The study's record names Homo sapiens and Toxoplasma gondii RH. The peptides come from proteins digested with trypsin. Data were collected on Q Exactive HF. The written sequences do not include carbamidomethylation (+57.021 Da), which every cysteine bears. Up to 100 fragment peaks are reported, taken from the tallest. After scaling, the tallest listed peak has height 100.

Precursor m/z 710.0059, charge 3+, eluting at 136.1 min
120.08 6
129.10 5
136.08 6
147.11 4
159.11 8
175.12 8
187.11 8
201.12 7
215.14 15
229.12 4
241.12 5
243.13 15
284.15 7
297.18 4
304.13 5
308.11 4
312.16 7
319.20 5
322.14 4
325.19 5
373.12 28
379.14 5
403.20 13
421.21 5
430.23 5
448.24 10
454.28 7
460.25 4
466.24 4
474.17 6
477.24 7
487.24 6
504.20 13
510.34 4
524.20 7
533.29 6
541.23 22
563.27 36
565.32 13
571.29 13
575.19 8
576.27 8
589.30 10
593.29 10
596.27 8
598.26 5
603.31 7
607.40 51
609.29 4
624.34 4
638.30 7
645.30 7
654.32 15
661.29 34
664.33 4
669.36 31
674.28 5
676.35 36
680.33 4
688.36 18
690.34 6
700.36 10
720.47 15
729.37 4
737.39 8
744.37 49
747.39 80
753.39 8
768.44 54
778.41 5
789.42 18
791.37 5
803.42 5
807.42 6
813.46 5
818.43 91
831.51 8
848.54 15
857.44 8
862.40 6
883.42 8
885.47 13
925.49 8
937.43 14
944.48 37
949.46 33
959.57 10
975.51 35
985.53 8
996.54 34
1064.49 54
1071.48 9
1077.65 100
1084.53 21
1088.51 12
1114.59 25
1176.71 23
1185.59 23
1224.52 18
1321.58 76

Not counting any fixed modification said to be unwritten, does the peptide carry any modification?
None.

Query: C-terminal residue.
Lysine, K.

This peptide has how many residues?
20 residues in total.

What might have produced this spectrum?
SVVGYTVTPCDMAAIDETAK
Confidence: 0.99

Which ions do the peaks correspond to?
- 147.11: y1
- 319.20: y3
- 448.24: y4
- 563.27: y5
- 676.35: y6
- 747.39: y7
- 818.43: y8
- 949.46: y9
- 1224.52: y11
- 1321.58: y12
- 661.29: y12 2+
- 187.11: b2
- 807.42: b8
- 1064.49: b10
- 129.10: y1-H2O
- 201.12: y2-NH3
- 430.23: y4-H2O
- 729.37: y7-H2O
- 325.19: b4-H2O
- 589.30: b6-H2O
- 688.36: b7-H2O
- 789.42: b8-H2O
- 159.11: a2
- 322.14: internal-GYT
- 373.12: internal-PCD
- 421.21: internal-VGYT
- 474.17: internal-TPCD
- 575.19: internal-PCDMA
- 136.08: immonium Y

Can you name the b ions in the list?
b2, b8 and b10.

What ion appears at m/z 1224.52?
Assignment for m/z 1224.52: y11, i.e. the last 11 residues (CDMAAIDETAK), charge 1+.